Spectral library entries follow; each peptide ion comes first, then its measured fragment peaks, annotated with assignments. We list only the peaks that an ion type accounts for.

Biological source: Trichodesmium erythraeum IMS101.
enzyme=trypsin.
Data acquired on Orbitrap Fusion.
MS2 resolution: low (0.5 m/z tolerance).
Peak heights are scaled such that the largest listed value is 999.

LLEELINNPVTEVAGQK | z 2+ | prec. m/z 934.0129
199.13 407 a2
227.15 337 b2
258.11 70 y2-NH3
332.22 239 y3
338.13 76 b3-H2O
356.16 370 b3
386.22 63 y4-NH3
403.19 400 y4
457.26 157 a4
467.19 153 b4-H2O
485.25 576 b4
486.31 99 b4 M+1
502.20 267 y5
503.31 64 y5 M+1
570.27 239 a5
580.21 78 b5-H2O
598.31 257 b5
599.28 124 b5 M+1
631.36 157 y6
632.24 74 y6 M+1
711.33 95 b6
714.37 61 y7-H2O
732.37 392 y7
733.35 128 y7 M+1
808.41 62 b7-NH3
825.35 72 b7
831.37 87 y8
911.53 88 a8 or y9-NH3
922.47 115 b8-NH3
928.49 999 y9
929.47 414 y9 M+1
1042.50 384 y10
1043.44 184 y10 M+1
1139.54 165 y11-NH3
1140.54 123 y11-NH3 M+1
1156.54 634 y11
1157.57 262 y11 M+1
1252.61 63 y12-NH3
1269.64 365 y12
1270.68 168 y12 M+1
1382.72 114 y13
Match confidence: 99%

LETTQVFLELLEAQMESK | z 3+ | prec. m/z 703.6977
129.07 284 y1-H2O
147.06 208 y1
215.23 386 a2
234.09 559 y2
243.09 717 b2
326.10 234 b3-H2O
344.14 209 b3
363.19 231 y3
445.23 230 b4
494.21 302 y4
555.22 284 b5-H2O
573.30 360 b5
622.26 237 y5
654.31 303 b6-H2O
655.32 315 b6-NH3
672.38 427 b6
673.33 247 b6 M+1
693.27 667 y6
801.38 208 b7-H2O
822.35 999 y7
917.38 231 y8-H2O
932.43 207 b8
935.39 575 y8
1048.47 297 y9
1049.52 187 y9 M+1
1061.50 219 b9
1177.52 223 y10
Match confidence: 99%

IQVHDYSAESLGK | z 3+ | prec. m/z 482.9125
129.12 337 y1-H2O
136.13 172 immonium Y
147.10 395 y1
186.14 320 y2-H2O
187.13 999 y2-NH3
204.13 543 y2
242.10 174 b2
317.25 161 y3
404.28 475 y4
450.31 176 a4
461.23 286 b4-NH3
478.25 204 b4
515.30 297 y5-H2O
533.29 500 y5
534.21 208 y5 M+1
553.79 252 y10++
593.22 248 b5
604.38 178 y6
691.28 350 y7
969.49 333 y9
1106.49 152 y10
Match confidence: 99%